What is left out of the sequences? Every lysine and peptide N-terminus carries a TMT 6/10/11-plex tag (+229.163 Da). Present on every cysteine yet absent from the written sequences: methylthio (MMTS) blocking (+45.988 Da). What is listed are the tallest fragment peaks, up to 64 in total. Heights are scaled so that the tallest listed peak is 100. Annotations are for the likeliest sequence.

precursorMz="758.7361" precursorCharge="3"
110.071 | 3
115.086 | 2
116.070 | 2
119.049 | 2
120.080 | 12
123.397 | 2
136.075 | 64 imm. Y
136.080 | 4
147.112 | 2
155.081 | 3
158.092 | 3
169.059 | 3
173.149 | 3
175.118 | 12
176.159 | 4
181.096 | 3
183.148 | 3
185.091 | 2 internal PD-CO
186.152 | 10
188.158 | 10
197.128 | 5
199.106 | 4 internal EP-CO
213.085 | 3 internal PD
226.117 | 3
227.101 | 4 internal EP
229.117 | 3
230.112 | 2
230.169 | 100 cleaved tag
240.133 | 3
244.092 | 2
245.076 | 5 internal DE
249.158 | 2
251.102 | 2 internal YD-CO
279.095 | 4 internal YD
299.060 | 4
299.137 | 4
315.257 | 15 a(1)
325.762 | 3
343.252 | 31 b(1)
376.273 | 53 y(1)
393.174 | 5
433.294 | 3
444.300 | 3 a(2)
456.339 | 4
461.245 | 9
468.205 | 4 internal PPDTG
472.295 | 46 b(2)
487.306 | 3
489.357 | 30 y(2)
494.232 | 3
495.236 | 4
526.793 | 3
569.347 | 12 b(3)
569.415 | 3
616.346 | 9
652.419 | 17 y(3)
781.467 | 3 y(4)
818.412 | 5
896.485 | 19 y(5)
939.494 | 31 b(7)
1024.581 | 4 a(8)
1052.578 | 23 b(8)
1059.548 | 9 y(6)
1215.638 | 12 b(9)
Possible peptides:
1. IEPPDTGLYYDEYLK [99%]
Modifications: only the fixed ones | Bond coverage: 11 of 14 | Neutral mass: 2273.186 Da | Residues whose order the peaks leave open: P4-G7

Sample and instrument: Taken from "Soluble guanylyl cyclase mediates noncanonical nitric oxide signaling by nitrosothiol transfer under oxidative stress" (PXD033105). The study's record names Mus musculus and Rattus norvegicus. Enzyme used for proteolysis: trypsin. The peptides were measured on Q Exactive HF.